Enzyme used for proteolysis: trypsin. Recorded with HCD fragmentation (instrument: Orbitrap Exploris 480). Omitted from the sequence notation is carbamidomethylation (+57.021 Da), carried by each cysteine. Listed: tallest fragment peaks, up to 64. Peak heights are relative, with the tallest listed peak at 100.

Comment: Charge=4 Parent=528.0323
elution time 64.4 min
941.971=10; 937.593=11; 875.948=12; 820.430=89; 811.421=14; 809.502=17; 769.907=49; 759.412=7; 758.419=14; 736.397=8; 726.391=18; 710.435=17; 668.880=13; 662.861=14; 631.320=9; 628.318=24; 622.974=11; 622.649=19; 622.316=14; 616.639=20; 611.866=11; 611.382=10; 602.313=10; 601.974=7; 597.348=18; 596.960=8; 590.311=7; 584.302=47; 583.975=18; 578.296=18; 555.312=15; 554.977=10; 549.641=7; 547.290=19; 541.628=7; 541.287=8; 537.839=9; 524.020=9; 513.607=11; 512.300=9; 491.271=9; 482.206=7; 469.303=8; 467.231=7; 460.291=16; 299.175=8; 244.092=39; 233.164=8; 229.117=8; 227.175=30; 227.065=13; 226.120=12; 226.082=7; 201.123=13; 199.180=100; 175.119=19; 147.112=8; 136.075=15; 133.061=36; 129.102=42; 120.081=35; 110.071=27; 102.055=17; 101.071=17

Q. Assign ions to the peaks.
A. imm Q at 101.071; imm H at 110.071; imm F at 120.081; y1 at 175.119; a2 at 199.180; internal LD-28 at 201.123; b2 at 227.175; internal LD at 229.117; internal DQ at 244.092; y5(2+) at 299.175; y4 at 460.291; b12(3+) at 467.231; y8(2+) at 469.303; internal FHKV at 512.300; y13(3+) at 513.607; y9(2+) at 537.839; y14(3+) at 547.290; b15(3+) at 584.302; y5 at 597.348; y16(3+) at 628.318; y11(2+) at 668.880; y6 at 710.435; y12(2+) at 726.391; y13(2+) at 769.907; y7 at 809.502; y14-18(2+) at 811.421; y14(2+) at 820.430; b15(2+) at 875.948; y8 at 937.593; y16(2+) at 941.971

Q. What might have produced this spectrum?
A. LLDQTSDDFHKVLHTAIR (prob. 99%)